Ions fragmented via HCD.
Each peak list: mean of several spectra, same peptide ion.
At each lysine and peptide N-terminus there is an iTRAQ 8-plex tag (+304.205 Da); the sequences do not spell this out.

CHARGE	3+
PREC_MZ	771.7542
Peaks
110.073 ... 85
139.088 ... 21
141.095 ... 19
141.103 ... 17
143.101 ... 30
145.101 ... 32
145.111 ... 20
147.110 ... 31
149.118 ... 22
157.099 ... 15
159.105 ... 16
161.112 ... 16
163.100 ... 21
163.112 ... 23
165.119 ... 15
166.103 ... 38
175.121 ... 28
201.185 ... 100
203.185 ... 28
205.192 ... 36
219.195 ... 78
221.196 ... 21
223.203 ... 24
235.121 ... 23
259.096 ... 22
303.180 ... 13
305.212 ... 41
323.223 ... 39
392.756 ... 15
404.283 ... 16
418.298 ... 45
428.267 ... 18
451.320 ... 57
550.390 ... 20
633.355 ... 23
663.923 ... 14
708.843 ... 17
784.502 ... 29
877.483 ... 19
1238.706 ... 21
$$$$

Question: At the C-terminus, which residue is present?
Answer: It is lysine (K).

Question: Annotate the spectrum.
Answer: 110.073: imm(H); 451.320: y1; 305.212: intact tag; 784.502: y4; 633.355: b3; 550.390: y2; 877.483: b5; 708.843: b10^2; 404.283: b1; 392.756: y4^2

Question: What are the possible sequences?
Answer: VNDIMHTGDEIPHVK
Confidence: 0.99

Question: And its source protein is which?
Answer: Arabinose 5-phosphate isomerase KdsD (kdsD, P45395), residues 206 to 220.